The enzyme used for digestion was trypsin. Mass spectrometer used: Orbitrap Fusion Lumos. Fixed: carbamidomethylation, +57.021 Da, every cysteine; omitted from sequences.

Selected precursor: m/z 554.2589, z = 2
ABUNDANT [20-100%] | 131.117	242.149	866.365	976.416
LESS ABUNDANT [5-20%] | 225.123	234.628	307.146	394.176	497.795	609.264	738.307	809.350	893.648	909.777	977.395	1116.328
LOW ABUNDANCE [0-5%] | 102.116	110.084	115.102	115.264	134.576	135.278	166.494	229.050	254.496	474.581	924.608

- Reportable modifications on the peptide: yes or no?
  No.

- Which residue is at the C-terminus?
  The residue is lysine (K).

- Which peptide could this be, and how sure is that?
  1) LQGAESQSCK (99%)

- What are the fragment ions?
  [(866.365, "y8"), (242.149, "b2"), (976.416, "y9-H2O"), (609.264, "y5"), (977.395, "y9-NH3"), (225.123, "b2-NH3"), (738.307, "y6"), (394.176, "y3"), (307.146, "y2"), (809.350, "y7")]

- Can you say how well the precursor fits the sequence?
  Taking 554.2586 as the calculated m/z, the error equals +0.6 ppm.

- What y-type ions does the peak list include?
  y2, y3, y5, y6, y7 and y8.

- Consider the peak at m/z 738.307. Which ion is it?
  The peak at m/z 738.307 is the ion y6, which here means the last 6 residues (ESQSCK), charge 1+.

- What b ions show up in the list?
  b2.